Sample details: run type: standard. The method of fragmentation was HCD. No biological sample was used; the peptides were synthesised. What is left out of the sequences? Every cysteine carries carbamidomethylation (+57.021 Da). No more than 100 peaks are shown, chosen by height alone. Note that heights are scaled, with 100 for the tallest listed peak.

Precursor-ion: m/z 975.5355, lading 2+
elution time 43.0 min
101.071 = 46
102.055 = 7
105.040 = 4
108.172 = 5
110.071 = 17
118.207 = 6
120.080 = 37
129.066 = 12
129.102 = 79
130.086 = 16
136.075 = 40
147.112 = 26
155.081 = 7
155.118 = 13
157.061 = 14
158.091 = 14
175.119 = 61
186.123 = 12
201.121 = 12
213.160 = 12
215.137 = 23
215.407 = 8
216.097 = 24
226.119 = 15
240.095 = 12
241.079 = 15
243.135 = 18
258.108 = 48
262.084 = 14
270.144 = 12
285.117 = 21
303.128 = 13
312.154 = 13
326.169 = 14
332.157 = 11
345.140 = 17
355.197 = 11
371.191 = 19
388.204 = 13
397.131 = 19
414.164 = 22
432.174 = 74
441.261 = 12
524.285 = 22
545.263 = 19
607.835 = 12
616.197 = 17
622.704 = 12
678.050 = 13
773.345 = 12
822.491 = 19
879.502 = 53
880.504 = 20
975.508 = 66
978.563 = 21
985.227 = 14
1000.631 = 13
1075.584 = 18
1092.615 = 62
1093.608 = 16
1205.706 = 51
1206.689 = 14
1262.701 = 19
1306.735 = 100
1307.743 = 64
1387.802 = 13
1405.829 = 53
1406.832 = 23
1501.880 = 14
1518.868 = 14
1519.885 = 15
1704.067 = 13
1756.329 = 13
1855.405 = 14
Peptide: SSQELVTLNVGGKIFTTR (near certain)
Modifications: none | Precursor error: -0.9 ppm | Neutral mass: 1949.056 Da
Peak labels: 101.07 is Imm-Q, 102.06 is Imm-E, 120.08 is Imm-F, 157.06 is b2-H2O, 158.09 is y1-NH3, 175.12 is y1, 186.12 is internal-GK, 213.16 is internal-LV, 215.14 is internal-TL, 216.10 is internal-SQ, 243.14 is internal-EL, 258.11 is internal-QE, 285.12 is b3-H2O, 303.13 is b3, 345.14 is internal-SQE, 371.19 is internal-QEL, 414.16 is b4-H2O, 432.17 is b4, 524.29 is y4, 545.26 is b5, 822.49 is y7, 879.50 is y8, 880.50 is y8 13C, 978.56 is y9, 1075.58 is y10-NH3, 1092.62 is y10, 1205.71 is y11, 1306.74 is y12, 1307.74 is y12 13C, 1387.80 is y13-H2O, 1405.83 is y13, 1406.83 is y13 13C, 1501.88 is y14-NH3